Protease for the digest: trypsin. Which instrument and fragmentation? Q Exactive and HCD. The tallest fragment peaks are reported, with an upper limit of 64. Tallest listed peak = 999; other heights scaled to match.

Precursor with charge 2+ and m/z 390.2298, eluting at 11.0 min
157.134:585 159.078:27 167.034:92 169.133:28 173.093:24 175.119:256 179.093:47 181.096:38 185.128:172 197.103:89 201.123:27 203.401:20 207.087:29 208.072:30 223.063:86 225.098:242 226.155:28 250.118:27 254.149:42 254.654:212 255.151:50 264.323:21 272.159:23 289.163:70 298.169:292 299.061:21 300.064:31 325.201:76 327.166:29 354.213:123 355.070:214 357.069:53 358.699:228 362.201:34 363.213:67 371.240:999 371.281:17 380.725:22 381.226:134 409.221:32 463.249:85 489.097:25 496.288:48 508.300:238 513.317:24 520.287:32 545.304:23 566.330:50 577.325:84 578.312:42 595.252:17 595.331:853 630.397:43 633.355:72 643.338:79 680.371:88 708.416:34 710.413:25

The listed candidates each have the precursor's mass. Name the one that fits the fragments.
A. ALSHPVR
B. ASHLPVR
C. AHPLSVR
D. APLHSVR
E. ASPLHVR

Chosen: A (ALSHPVR). Matched b and y ions by option: 10 for A, 5 for B, 2 for C, 2 for D and 3 for E.

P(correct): 99%
Peaks accounted for:
  157.134 a2
  175.119 y1
  185.128 b2
  197.103 SH-CO internal
  201.123 LS internal
  207.087 SH-H2O internal
  225.098 SH internal
  254.149 b3-H2O
  254.654 y4^2+
  272.159 b3
  289.163 y5-H2O^2+
  298.169 y5^2+
  354.213 y3-NH3
  371.240 y3
  381.226 precursor-H2O^2+
  409.221 b4
  508.300 y4
  577.325 y5-H2O
  595.331 y5
  708.416 y6